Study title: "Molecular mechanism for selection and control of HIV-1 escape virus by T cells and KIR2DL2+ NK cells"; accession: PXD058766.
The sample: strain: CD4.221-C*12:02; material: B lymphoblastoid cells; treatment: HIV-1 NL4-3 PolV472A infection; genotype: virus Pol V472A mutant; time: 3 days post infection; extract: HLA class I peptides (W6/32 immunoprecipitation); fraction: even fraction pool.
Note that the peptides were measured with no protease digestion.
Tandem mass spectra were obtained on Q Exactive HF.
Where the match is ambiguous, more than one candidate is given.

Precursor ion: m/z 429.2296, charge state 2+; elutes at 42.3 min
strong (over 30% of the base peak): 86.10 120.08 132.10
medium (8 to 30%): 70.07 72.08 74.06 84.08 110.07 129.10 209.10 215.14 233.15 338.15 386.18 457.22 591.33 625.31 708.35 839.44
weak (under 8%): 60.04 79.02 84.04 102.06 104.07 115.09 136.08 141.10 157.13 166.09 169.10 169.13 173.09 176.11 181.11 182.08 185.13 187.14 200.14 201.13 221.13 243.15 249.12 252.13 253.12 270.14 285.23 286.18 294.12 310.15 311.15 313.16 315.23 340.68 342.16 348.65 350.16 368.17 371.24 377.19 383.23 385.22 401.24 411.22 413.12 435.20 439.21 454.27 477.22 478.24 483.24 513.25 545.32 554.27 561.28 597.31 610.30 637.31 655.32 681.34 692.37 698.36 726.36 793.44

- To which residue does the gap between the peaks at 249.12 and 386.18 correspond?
  Spacing 137.06 -> histidine (H), residue mass 137.06.

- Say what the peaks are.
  {"70.07": "P immonium", "74.06": "T immonium", "86.10": "L/I immonium", "110.07": "H immonium", "120.08": "F immonium", "132.10": "y1", "141.10": "int. AP-CO", "169.10": "int. AP", "173.09": "int. AT", "181.11": "int. HA-CO", "209.10": "int. HA", "215.14": "y2-H2O", "221.13": "a2", "233.15": "y2", "249.12": "b2", "252.13": "int. PAT-H2O", "270.14": "int. PAT", "286.18": "y3-H2O", "310.15": "int. THA", "313.16": "b6++", "368.17": "b3-H2O", "377.19": "int. HAPA", "383.23": "y4-H2O", "386.18": "b3", "401.24": "y4", "439.21": "b4-H2O", "454.27": "y5-H2O", "457.22": "b4", "554.27": "b5", "591.33": "y6-H2O", "597.31": "a6", "625.31": "b6", "692.37": "y7-H2O", "698.36": "a7", "708.35": "b7-H2O", "726.36": "b7"}

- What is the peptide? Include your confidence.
  FTHAPATL
Confidence: very strong, 99%